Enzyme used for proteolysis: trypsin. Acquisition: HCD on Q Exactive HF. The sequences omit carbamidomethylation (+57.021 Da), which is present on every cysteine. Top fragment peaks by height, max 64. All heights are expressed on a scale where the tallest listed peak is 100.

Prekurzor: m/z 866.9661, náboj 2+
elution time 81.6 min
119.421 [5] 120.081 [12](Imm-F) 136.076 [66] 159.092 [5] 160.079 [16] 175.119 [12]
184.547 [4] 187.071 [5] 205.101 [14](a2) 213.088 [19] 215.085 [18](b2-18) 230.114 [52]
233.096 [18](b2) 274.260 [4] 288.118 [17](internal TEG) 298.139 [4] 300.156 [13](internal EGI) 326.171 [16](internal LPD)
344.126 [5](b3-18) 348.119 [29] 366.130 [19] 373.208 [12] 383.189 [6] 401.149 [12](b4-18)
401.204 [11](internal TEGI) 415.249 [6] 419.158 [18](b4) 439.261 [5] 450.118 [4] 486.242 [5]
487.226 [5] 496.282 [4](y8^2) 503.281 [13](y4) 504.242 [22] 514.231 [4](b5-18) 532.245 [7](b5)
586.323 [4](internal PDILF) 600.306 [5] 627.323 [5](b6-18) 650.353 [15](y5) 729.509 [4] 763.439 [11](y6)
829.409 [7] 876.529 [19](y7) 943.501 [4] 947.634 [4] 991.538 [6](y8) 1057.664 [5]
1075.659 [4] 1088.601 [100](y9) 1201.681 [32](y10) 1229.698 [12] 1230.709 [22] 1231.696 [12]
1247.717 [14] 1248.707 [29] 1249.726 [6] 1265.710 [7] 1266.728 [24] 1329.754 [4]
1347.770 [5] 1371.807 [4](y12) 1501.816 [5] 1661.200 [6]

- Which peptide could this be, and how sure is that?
  1. MTEGILPDILFNELK [confident, 99%]

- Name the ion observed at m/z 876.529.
  m/z 876.529 is assigned as y7, that is, the last 7 residues (ILFNELK), charge 1+.

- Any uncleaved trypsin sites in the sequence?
  The peptide contains none.